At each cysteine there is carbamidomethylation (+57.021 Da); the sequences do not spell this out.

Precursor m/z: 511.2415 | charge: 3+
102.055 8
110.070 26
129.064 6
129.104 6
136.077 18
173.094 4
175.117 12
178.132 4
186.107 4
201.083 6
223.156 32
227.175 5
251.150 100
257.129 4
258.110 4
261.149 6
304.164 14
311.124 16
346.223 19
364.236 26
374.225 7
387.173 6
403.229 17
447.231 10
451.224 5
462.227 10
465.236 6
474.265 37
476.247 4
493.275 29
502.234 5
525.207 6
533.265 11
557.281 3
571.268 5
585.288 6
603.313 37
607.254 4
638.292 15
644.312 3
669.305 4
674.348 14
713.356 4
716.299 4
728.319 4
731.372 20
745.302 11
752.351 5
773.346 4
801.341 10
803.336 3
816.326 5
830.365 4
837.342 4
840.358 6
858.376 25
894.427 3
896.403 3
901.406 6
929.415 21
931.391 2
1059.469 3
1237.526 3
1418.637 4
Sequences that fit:
- IGSHGGEYGAEAVER (confidence 99%)
Backbone bonds with an ion: 9 of 14
From protein: Globin domain-containing protein (A0A1Z5LHY7)
Precursor neutral mass: 1530.703 Da
Fragment annotation:
y4 474.27
y5 603.31
immonium H 110.07
b9 858.38
b10 929.42
y7 731.37
immonium Y 136.08
y3 403.23
b7 638.29
y2 304.16
y6 674.35
y1 175.12
b8 801.34
immonium E 102.06
b9-H2O 840.36
internal GAE 258.11
y7-H2O 713.36
y14 1418.64
y8 894.43

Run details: Source organism: Ornithodoros moubata. Sample details: material: saliva; time: adult. Enzyme used for proteolysis: trypsin. The mass spectrometer used for acquisition was TripleTOF 6600.